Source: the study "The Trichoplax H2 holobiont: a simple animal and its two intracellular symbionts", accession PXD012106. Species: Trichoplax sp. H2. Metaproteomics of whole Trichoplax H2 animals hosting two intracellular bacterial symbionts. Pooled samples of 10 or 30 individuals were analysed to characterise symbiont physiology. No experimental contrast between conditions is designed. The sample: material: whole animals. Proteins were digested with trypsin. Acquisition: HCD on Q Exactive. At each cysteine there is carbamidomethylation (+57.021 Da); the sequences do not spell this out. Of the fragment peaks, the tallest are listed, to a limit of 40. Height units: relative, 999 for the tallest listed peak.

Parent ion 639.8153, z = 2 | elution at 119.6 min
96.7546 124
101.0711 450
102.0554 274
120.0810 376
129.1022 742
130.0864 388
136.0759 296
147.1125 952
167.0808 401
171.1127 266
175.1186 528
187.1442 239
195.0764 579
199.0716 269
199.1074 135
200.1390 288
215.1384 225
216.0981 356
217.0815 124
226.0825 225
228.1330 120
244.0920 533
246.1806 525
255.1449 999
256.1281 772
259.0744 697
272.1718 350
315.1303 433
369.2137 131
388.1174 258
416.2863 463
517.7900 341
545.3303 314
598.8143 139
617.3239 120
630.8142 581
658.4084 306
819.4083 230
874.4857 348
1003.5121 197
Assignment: QM(ox)ESEIEGIVK
Assignment confidence: almost certain
Chemical formula: C53H91N13O21S
Precursor error: -1.0 ppm
Explained intensity: 42%
Cleavages seen: 6 of 10
Precursor neutral mass: 1277.616 Da
Stretches of unproven order: Q1-E3, S4-E5, G8-I9
Fragment matches: y1 147.1125 | y2 246.1806 | y4 416.2863 | y5 545.3303 | y6 658.4084 | y8 874.4857 | y1-18 129.1022 | y1-17 130.0864 | b2-17 259.0744 | b3-17 388.1174 | a1 101.0711 | p-18^2 630.8142 | imm. E 102.0554